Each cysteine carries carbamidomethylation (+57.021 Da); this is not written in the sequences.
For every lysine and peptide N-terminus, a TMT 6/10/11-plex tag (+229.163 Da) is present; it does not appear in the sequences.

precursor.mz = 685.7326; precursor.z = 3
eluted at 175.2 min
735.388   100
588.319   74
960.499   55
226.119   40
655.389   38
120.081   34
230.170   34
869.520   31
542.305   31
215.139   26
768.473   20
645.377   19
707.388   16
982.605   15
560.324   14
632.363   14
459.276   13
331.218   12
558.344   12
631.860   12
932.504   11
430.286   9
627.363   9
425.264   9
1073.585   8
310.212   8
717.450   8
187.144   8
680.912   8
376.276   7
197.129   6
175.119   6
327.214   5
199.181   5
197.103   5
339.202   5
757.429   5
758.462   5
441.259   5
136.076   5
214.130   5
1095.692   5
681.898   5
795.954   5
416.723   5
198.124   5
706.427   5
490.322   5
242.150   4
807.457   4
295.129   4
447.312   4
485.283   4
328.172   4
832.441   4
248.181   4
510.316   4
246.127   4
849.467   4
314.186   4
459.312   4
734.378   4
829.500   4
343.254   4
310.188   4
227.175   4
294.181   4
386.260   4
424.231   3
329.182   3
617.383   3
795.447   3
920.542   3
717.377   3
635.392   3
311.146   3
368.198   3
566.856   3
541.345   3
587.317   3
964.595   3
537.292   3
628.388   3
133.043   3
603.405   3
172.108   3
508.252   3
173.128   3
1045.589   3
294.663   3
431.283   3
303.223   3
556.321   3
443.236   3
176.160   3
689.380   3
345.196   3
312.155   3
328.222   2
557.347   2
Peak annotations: 215.139 -> y(2)+, 329.182 -> y(3)+, 485.283 -> y(4)+, 542.305 -> y(5)+, 655.389 -> y(6)+, 768.473 -> y(7)+, 869.520 -> y(8)+, 982.605 -> y(9)+, 1095.692 -> y(10)+, 331.218 -> b(1)+, 459.276 -> b(2)+, 588.319 -> b(3)+, 735.388 -> b(4)+, 832.441 -> b(5)+, 960.499 -> b(6)+, 1073.585 -> b(7)+, 197.129 -> y(2)-H2O+, 312.155 -> y(3)-NH3+, 964.595 -> y(9)-H2O+, 717.377 -> b(4)-H2O+, 303.223 -> a(1)+, 431.283 -> a(2)+, 560.324 -> a(3)+, 707.388 -> a(4)+, 932.504 -> a(6)+, 1045.589 -> a(7)+, 198.124 -> int(PQ-CO), 199.181 -> int(IL-CO), 214.130 -> int(GR), 226.119 -> int(PQ), 227.175 -> int(IL), 242.150 -> int(QI), 310.212 -> int(ILT-H2O), 327.214 -> int(IGR), 328.172 -> int(GRN), 328.222 -> int(ILT), 339.202 -> int(PQI), 441.259 -> int(IGRN), 120.081 -> immonium F, 230.170 -> tag ion
Leading candidate: TQEFPQILTLIGRNPV
Confidence: 99%
Theoretical neutral mass: 2054.1727 Da | Explained intensity: 70% | Bond coverage: 14 of 15 | Protein match: Endoplasmic reticulum aminopeptidase 1 (ERAP1, Q9NZ08) | Residues: 829-844 | Species: Homo sapiens | Observed mass: 2054.176 Da | Specificity: one end was not made by the enzyme

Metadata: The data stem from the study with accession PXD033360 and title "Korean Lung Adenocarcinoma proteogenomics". Taxonomy: Homo sapiens. Digestion of the proteins employed trypsin. Instrument used: Q Exactive. Fragmentation used: HCD.